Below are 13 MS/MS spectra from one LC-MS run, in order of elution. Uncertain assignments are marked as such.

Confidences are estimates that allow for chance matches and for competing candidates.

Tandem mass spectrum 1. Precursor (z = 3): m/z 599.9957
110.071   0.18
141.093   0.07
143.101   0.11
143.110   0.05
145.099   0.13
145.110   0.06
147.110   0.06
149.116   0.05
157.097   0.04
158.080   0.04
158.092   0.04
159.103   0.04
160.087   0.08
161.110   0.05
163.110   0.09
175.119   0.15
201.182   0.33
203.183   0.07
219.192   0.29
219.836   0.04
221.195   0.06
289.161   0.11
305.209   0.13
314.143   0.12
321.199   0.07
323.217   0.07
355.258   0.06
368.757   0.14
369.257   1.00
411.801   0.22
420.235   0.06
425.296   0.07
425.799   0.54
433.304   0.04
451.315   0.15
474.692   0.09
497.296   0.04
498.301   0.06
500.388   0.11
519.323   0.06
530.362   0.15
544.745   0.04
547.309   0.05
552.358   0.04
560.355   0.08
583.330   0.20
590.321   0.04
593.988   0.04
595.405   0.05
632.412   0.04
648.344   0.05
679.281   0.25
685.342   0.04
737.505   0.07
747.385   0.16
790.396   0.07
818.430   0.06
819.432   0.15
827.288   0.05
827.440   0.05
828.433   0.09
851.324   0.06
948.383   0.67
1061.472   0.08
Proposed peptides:
1. [iTRAQ8plex]-K[iTRAQ8plex]IPGDTC[Carbamidomethyl]EGGR (very high)
Annotated peaks: 158.092 y_1-NH3, 175.119 y_1, 289.161 y_3, 305.209 intact tag, 369.257 b_1++, 425.799 b_2++, 474.692 y_9++, 560.355 b_5++, 593.988 precursor-H2O+++, 679.281 y_6, 737.505 b_1, 851.324 y_8, 948.383 y_9, 1061.472 y_10

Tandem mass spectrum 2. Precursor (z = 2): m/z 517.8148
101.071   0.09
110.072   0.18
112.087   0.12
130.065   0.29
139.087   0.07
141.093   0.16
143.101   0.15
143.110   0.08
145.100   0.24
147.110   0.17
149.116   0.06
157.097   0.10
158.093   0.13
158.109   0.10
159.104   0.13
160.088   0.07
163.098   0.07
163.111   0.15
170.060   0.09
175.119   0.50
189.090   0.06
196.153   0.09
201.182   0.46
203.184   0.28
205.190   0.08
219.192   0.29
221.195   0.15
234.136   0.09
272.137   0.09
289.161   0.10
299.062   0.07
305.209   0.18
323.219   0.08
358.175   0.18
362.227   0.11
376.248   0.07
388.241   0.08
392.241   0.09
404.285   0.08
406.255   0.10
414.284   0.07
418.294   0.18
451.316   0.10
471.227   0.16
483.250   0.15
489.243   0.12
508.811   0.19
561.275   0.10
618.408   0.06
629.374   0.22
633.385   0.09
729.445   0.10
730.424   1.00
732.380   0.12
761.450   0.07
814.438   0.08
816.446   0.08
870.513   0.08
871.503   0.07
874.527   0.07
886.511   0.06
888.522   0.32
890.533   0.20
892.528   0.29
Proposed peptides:
1. [iTRAQ8plex]-SIGALNR (moderate)
2. [iTRAQ8plex]-ITGGQVR (very low)
Another sequence also explains some of the peaks.
Annotated peaks, taking the likeliest candidate: 112.087 imm R-NH3, 158.093 y_1-NH3, 175.119 y_1, 272.137 y_2-NH3, 289.161 y_2, 392.241 b_1, 508.811 precursor-H2O++, 633.385 b_4

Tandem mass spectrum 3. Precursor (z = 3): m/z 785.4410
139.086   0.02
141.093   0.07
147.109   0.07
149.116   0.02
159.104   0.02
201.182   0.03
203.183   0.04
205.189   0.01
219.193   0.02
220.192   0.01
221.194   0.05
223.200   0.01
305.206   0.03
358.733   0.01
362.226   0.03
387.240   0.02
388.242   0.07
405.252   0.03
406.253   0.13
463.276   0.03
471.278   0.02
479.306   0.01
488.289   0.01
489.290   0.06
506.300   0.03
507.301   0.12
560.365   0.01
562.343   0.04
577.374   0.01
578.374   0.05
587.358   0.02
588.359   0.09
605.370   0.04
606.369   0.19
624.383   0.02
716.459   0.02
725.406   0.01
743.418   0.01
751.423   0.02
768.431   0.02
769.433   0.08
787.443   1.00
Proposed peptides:
1. [iTRAQ8plex]-METDK[iTRAQ8plex]PAEGAPPAK[iTRAQ8plex] (low)
Annotated peaks: 358.733 y_4++, 716.459 y_4

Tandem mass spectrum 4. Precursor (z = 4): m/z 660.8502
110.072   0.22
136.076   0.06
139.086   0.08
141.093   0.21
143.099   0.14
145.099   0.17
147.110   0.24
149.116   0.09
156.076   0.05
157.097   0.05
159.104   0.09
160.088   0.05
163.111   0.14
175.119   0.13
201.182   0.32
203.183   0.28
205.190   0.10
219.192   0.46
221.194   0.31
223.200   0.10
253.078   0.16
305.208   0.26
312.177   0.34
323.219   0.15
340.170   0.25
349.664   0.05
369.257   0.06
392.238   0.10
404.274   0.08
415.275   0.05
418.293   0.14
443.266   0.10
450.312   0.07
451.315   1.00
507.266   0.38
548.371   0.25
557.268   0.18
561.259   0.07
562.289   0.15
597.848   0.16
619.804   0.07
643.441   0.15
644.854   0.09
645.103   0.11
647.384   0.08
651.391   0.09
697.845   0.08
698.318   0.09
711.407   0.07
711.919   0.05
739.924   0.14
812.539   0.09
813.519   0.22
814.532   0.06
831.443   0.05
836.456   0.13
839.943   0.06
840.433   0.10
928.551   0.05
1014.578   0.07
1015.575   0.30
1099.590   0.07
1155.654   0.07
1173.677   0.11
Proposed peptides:
1. [iTRAQ8plex]-K[iTRAQ8plex]LNDDVQGLSSLHDSTM[Oxidation]R (high)
Annotated peaks: 110.072 imm H, 175.119 y_1, 369.257 b_1++, 561.259 y_5-CH4SO, 597.848 b_5++, 644.854 precursor-CH4SO++++, 645.103 precursor-CH4SO++++ M+1, 647.384 b_6++, 698.318 y_6-CH4SO, 711.407 b_7++, 739.924 b_8++

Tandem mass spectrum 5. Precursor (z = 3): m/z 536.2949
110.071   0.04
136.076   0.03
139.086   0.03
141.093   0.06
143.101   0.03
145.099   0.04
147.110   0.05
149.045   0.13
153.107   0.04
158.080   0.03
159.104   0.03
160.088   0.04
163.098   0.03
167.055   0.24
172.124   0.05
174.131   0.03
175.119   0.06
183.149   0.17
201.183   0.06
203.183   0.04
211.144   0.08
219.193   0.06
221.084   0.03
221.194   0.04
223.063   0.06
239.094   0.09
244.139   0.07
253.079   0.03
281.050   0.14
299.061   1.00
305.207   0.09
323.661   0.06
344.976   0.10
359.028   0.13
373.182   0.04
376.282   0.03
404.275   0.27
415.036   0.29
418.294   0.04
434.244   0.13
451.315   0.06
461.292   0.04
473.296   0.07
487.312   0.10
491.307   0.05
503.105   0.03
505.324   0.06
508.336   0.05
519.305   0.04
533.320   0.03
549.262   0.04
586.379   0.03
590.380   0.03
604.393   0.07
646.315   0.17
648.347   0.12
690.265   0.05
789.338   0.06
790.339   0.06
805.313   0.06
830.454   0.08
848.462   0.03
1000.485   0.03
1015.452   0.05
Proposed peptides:
1. [iTRAQ8plex]-EVDISIPDTTGR (high)
Annotated peaks: 175.119 y_1, 323.661 y_6++, 434.244 y_4, 505.324 a_2, 533.320 b_2, 549.262 y_5, 646.315 y_6, 648.347 b_3, 830.454 b_5-H2O, 848.462 b_5

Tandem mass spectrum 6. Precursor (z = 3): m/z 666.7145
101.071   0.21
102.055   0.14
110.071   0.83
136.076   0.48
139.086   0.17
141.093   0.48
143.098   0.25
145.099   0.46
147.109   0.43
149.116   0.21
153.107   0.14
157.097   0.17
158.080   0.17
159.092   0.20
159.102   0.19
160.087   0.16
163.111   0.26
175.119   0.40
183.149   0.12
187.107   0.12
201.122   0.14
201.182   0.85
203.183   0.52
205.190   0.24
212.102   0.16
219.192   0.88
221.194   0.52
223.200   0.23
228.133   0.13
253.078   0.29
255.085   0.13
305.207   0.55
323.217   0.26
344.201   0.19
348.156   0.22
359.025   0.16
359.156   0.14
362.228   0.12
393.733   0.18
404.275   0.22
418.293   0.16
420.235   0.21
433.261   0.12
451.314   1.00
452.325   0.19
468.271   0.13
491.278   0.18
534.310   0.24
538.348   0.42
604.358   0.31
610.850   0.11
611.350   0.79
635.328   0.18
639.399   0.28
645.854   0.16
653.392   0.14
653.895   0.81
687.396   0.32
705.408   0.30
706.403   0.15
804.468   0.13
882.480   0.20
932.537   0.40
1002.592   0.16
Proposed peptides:
1. [iTRAQ8plex]-DALTVQLANETSK[iTRAQ8plex] (very high)
Annotated peaks: 101.071 imm Q, 102.055 imm E, 420.235 b_1, 451.314 y_1, 491.278 b_2, 538.348 y_2, 604.358 b_3, 639.399 y_3, 687.396 b_4-H2O, 705.408 b_4, 804.468 b_5, 882.480 y_5, 932.537 b_6

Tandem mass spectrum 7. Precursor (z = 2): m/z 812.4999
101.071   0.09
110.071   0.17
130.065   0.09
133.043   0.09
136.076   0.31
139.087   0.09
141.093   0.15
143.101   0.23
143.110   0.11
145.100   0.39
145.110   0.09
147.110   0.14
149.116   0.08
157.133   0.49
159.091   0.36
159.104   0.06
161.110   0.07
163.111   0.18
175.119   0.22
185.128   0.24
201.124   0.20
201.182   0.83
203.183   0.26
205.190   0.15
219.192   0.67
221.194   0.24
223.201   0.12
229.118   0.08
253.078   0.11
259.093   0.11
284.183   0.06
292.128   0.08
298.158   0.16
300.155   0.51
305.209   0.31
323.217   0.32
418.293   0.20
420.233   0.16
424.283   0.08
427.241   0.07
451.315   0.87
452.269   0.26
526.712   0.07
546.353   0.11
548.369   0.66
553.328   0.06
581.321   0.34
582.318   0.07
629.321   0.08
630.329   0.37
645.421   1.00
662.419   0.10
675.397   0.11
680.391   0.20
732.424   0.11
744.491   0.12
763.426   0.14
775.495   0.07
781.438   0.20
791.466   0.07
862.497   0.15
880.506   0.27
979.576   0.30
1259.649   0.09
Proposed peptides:
1. [iTRAQ8plex]-FEVTVVPPK[iTRAQ8plex] (very high)
Annotated peaks: 424.283 a_1, 451.315 y_1, 548.369 y_2, 553.328 a_2, 581.321 b_2, 645.421 y_3, 680.391 b_3, 744.491 y_4, 763.426 b_4-H2O, 781.438 b_4, 862.497 b_5-H2O, 880.506 b_5, 979.576 b_6

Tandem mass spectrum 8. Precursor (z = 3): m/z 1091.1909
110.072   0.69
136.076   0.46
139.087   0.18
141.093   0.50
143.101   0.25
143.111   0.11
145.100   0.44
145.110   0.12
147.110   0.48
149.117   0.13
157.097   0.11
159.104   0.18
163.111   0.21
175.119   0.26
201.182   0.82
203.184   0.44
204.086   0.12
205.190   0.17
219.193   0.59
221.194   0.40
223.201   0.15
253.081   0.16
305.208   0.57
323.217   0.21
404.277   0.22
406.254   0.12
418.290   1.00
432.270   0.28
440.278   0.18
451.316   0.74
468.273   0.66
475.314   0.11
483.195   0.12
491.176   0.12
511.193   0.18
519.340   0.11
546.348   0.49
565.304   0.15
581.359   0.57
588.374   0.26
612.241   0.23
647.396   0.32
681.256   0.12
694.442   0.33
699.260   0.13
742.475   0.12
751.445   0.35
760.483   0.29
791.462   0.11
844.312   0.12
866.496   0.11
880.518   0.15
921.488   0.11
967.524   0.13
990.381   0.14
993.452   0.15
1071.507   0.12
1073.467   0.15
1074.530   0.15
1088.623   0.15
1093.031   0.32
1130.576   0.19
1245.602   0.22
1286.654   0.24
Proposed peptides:
1. [iTRAQ8plex]-YLIGEGGYEPYDDHLDYTDYHK[iTRAQ8plex] (very high)
Annotated peaks: 110.072 imm H, 136.076 imm Y, 440.278 a_1, 451.316 y_1, 468.273 b_1, 491.176 internal PYDD, 581.359 b_2, 588.374 y_2, 694.442 b_3, 751.445 y_3, 880.518 b_5, 967.524 y_5, 993.452 y_13++, 1071.507 b_16++, 1130.576 y_6, 1245.602 y_7, 1286.654 b_9

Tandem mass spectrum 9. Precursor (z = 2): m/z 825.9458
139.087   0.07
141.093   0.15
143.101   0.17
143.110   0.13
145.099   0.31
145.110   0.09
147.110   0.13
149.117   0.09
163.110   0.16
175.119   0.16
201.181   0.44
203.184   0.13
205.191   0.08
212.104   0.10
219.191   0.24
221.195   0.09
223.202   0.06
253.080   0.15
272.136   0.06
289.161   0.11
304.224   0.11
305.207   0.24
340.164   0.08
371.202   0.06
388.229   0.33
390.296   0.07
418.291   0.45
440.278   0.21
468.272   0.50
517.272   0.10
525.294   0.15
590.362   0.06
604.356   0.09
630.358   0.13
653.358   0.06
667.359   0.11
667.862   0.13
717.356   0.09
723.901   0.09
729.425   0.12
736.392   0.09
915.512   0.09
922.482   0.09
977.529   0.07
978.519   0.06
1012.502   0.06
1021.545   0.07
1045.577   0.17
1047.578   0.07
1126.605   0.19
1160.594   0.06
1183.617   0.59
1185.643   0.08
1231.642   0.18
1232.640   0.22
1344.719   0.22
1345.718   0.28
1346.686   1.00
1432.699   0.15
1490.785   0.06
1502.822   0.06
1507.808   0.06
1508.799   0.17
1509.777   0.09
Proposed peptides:
1. [iTRAQ8plex]-YGPNWVLEVGGR (very high)
Annotated peaks: 175.119 y_1, 272.136 y_3-NH3, 289.161 y_3, 371.202 y_4-NH3, 388.229 y_4, 440.278 a_1, 468.272 b_1, 517.272 y_5, 525.294 b_2, 630.358 y_6, 729.425 y_7, 736.392 b_4, 915.512 y_8, 922.482 b_5, 1021.545 b_6, 1126.605 y_10, 1183.617 y_11, 1344.719 b_9-H2O, 1345.718 b_9-NH3

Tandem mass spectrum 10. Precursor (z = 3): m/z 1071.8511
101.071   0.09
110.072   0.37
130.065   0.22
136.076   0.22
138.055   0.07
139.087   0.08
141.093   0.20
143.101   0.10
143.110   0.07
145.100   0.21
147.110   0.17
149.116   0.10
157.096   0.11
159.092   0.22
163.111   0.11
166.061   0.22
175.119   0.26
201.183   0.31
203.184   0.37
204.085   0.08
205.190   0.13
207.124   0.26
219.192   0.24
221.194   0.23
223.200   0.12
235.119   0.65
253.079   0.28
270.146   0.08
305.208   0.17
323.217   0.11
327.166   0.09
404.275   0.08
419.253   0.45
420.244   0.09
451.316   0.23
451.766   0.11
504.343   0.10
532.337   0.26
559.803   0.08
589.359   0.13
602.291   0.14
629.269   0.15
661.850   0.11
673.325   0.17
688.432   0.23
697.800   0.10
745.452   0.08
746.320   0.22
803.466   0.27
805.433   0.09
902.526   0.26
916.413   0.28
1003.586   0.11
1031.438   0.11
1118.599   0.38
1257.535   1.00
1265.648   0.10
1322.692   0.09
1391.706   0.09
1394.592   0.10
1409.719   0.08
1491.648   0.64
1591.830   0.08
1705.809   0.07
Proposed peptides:
1. [iTRAQ8plex]-NLGVDVTDFGSVTLPHPEDNEAGPSGER (very high)
Annotated peaks: 110.072 imm H, 157.096 internal GV, 175.119 y_1, 207.124 internal PH-CO, 235.119 internal PH, 419.253 b_1, 504.343 a_2, 532.337 b_2, 589.359 b_3, 602.291 y_6, 629.269 y_12++, 673.325 y_7, 688.432 b_4, 697.800 y_13++, 746.320 y_14++, 803.466 b_5, 902.526 b_6, 916.413 y_9, 1003.586 b_7, 1031.438 y_10, 1118.599 b_8, 1257.535 y_12, 1322.692 b_10, 1391.706 b_11-H2O, 1394.592 y_13, 1409.719 b_11, 1491.648 y_14, 1591.830 b_13-H2O

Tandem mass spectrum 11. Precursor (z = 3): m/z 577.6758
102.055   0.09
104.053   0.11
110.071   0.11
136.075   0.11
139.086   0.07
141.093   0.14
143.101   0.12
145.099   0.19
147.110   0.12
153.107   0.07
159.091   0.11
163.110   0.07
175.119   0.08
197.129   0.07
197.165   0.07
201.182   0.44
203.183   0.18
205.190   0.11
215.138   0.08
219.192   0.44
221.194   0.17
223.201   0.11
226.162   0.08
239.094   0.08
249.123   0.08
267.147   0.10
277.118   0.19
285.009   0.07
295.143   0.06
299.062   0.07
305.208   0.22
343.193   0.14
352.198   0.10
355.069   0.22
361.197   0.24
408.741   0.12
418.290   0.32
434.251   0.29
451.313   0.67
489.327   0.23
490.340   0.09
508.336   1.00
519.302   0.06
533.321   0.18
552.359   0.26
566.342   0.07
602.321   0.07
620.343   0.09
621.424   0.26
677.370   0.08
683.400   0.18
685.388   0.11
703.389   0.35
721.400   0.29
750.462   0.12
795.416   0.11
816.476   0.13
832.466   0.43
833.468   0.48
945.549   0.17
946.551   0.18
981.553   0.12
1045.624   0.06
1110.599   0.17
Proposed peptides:
1. [iTRAQ8plex]-EVSTLFEIGK[iTRAQ8plex] (very high)
Annotated peaks: 102.055 imm E, 226.162 y_1++, 434.251 b_1, 451.313 y_1, 508.336 y_2, 533.321 b_2, 621.424 y_3, 703.389 b_4-H2O, 721.400 b_4, 750.462 y_4, 816.476 b_5-H2O, 981.553 b_6, 1110.599 b_7

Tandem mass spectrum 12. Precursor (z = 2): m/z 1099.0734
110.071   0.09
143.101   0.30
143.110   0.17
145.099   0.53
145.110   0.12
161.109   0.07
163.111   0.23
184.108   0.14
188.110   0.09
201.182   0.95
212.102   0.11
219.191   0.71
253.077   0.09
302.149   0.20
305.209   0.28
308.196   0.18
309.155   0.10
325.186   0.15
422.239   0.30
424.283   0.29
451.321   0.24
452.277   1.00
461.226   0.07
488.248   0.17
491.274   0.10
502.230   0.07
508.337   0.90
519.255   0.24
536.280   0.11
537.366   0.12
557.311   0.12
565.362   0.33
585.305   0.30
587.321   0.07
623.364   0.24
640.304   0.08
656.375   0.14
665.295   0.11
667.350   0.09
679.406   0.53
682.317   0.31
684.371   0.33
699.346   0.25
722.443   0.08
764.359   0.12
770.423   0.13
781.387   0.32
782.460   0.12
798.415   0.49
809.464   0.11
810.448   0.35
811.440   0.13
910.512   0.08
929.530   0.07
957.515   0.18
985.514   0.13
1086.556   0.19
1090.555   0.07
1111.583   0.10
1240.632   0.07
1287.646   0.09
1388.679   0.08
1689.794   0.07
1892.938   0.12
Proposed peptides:
1. [iTRAQ8plex]-FLNMFESNTSVDGK[iTRAQ8plex] (very high)
Annotated peaks: 305.209 intact tag, 424.283 a_1, 451.321 y_1, 452.277 b_1, 508.337 y_2, 537.366 a_2, 565.362 b_2, 623.364 y_3, 679.406 b_3, 809.464 y_5, 810.448 b_4, 910.512 y_6, 957.515 b_5, 1086.556 b_6, 1090.555 precursor-NH3++, 1111.583 y_8, 1240.632 y_9, 1388.679 b_9, 1689.794 b_12

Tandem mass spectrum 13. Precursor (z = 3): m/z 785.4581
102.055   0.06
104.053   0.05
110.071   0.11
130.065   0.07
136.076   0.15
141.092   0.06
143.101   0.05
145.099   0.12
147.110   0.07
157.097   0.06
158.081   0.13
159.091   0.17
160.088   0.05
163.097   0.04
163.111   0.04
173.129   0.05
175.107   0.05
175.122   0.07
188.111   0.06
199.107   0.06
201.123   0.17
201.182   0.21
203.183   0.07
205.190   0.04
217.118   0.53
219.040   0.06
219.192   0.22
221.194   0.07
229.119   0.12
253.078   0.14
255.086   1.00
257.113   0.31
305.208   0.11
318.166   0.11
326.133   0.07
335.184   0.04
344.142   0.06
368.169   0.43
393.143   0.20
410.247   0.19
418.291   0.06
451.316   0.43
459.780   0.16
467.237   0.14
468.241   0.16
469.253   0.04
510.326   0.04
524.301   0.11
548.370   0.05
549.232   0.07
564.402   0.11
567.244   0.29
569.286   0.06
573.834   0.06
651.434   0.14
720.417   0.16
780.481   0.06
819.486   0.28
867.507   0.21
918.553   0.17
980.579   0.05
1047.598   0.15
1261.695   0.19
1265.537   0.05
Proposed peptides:
1. [iTRAQ8plex]-SLTNVVEVDLISESIK[iTRAQ8plex] (very high)
Annotated peaks: 102.055 imm E, 326.133 internal EVD-H2O, 344.142 internal EVD, 451.316 y_1, 564.402 y_2, 651.434 y_3, 720.417 b_4, 780.481 y_4, 819.486 b_5, 867.507 y_5, 918.553 b_6, 980.579 y_6, 1047.598 b_7, 1261.695 b_9

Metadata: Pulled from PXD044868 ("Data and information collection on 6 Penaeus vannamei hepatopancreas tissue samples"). Material from Penaeus vannamei was analysed. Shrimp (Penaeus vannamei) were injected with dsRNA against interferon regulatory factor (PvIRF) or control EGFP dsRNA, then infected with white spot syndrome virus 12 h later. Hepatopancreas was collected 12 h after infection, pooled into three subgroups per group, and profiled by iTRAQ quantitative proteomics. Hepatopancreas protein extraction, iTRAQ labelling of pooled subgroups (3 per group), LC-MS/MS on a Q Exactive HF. Recorded for this sample: material: hepatopancreas; treatment: white spot syndrome virus infection; time: 12 h post infection. The protease here was trypsin. Mass spectrometer used: Q Exactive HF.